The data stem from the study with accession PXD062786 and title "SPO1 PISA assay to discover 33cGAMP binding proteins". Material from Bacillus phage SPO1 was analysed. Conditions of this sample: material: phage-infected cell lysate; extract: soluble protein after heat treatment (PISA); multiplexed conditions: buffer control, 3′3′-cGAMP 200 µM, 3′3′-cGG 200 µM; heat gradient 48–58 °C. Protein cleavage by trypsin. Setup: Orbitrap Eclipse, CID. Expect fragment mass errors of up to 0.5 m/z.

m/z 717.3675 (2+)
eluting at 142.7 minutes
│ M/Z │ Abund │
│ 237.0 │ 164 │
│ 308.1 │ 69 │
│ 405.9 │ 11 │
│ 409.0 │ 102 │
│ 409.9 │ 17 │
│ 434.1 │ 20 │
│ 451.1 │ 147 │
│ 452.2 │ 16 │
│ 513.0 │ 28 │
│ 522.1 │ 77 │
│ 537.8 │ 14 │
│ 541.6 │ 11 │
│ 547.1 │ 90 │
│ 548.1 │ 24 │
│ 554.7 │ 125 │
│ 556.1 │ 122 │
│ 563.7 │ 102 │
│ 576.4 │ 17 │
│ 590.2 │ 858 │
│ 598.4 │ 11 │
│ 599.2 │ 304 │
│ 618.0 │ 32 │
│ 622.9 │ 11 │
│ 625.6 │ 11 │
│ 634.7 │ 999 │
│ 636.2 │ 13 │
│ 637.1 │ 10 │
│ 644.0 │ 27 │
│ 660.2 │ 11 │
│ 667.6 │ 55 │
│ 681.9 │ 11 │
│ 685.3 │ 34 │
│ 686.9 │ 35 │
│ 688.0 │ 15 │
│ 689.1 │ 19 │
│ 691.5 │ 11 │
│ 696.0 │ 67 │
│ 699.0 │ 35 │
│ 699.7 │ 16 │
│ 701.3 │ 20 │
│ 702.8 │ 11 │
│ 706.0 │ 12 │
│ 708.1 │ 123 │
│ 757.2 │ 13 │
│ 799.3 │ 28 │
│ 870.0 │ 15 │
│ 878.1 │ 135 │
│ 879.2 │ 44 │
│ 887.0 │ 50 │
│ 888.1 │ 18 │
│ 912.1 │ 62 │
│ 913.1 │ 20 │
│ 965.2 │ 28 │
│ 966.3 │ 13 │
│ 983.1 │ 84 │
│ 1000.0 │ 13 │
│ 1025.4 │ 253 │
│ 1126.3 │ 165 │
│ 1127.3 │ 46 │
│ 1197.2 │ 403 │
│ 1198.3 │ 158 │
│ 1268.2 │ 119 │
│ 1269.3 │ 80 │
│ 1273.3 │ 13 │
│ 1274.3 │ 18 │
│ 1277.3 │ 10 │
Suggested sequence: [+304.2071]-ELPAYFTAAM[+15.9949]
Estimated probability: 99%
Not ruled out: none
Modifications: a TMTpro tag on the N-terminus and oxidation on M10 | Elemental formula: C60[13C]7H101N11[15N]2O19S | Precursor mass error: -2.0 ppm | Cleavages seen: 8 of 9 | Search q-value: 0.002 | Protein's organism: Bacillus phage | Peptide ends: one end was not made by the enzyme | Order not fixed by the main ion series: A4-Y5
Marked peaks: b8 = 1197.2 | b6 = 1025.4 | b7 = 1126.3 | y2 = 237.0 | b8 isotope = 1198.3 | b5 = 878.1 | parent-H2O(2+) = 708.1 | y5 = 556.1 | b9 = 1268.2 | y4 = 409.0 | b2 = 547.1 | b9 isotope = 1269.3 | y3 = 308.1 | b7 isotope = 1127.3 | b5 isotope = 879.2 | b3 = 644.0 | b2 isotope = 548.1 | b1 = 434.1 | y4 isotope = 409.9